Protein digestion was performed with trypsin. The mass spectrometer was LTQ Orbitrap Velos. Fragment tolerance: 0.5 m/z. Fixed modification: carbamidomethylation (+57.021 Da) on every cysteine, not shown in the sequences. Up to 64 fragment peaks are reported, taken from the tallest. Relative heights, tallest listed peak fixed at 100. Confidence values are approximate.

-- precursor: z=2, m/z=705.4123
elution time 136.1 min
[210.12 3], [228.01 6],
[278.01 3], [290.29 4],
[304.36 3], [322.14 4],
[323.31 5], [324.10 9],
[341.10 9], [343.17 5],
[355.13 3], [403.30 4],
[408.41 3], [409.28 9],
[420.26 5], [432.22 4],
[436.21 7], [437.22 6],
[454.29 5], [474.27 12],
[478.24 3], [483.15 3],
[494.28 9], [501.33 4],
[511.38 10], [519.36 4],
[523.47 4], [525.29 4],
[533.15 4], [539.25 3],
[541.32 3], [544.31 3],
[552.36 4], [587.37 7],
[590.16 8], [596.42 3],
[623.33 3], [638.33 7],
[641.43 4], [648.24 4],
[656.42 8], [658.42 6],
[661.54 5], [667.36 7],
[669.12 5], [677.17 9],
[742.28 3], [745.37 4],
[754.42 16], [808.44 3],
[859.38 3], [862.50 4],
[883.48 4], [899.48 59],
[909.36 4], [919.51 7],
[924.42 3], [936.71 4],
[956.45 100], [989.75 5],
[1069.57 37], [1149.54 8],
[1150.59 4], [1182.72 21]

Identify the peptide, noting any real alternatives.
QVIIGPGSALALDR
How sure: 99%

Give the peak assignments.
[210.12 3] b2-H2O, [228.01 6] unknown,
[278.01 3] unknown, [290.29 4] y2,
[304.36 3] unknown, [322.14 4] unknown,
[323.31 5] b3-H2O, [324.10 9] b3-NH3,
[341.10 9] b3, [343.17 5] unknown,
[355.13 3] unknown, [403.30 4] y3,
[408.41 3] unknown, [409.28 9] unknown,
[420.26 5] unknown, [432.22 4] unknown,
[436.21 7] b4-H2O, [437.22 6] unknown,
[454.29 5] b4, [474.27 12] y4,
[478.24 3] unknown, [483.15 3] unknown,
[494.28 9] b5-NH3, [501.33 4] unknown,
[511.38 10] b5, [519.36 4] unknown,
[523.47 4] unknown, [525.29 4] unknown,
[533.15 4] unknown, [539.25 3] unknown,
[541.32 3] unknown, [544.31 3] unknown,
[552.36 4] unknown, [587.37 7] y5,
[590.16 8] unknown, [596.42 3] unknown,
[623.33 3] unknown, [638.33 7] unknown,
[641.43 4] unknown, [648.24 4] unknown,
[656.42 8] unknown, [658.42 6] y6,
[661.54 5] unknown, [667.36 7] unknown,
[669.12 5] unknown, [677.17 9] unknown,
[742.28 3] unknown, [745.37 4] y7,
[754.42 16] unknown, [808.44 3] unknown,
[859.38 3] unknown, [862.50 4] unknown,
[883.48 4] unknown, [899.48 59] y9,
[909.36 4] unknown, [919.51 7] b10-NH3,
[924.42 3] unknown, [936.71 4] unknown,
[956.45 100] y10, [989.75 5] unknown,
[1069.57 37] y11, [1149.54 8] unknown,
[1150.59 4] unknown, [1182.72 21] y12

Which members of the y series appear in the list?
y2, y3, y4, y5, y6, y7, y9, y10, y11 and y12.

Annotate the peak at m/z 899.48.
The ion y9 accounts for m/z 899.48: the last 9 residues (PGSALALDR), charge 1+.

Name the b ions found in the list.
b3, b4 and b5.

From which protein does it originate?
L-2-hydroxyglutarate dehydrogenase, mitochondrial (CGC21_15135, E9BUS7), residues 350 to 363 (shared; other genes: 2).